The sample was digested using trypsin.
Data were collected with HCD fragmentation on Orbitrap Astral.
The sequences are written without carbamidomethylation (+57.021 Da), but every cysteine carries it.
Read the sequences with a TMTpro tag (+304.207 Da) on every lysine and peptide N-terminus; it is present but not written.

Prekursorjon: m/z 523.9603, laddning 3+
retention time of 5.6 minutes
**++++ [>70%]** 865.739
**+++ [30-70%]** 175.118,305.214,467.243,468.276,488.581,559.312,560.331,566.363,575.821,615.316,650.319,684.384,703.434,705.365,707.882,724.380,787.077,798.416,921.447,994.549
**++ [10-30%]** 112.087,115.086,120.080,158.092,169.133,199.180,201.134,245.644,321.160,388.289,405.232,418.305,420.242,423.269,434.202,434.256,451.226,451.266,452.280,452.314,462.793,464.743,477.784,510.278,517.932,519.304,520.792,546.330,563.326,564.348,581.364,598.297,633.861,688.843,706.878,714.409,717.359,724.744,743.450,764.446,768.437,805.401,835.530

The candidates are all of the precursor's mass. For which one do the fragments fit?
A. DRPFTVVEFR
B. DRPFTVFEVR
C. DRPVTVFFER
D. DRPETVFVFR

The peptide is DRPVTVFFER (C).

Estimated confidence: confident
Identified fragments: y1+ (175.118), y3+ (451.226), y4+ (598.297), y6+ (798.416), y8+ (994.549), y9++ (575.821), b1+ (420.242), b7++ (560.331), b8++ (633.861), y1-NH3+ (158.092), y3-NH3+ (434.202), b2-NH3+ (559.312), b6-H2O++ (477.784), imm R-NH3 (112.087), imm F (120.080), cleaved tag (305.214)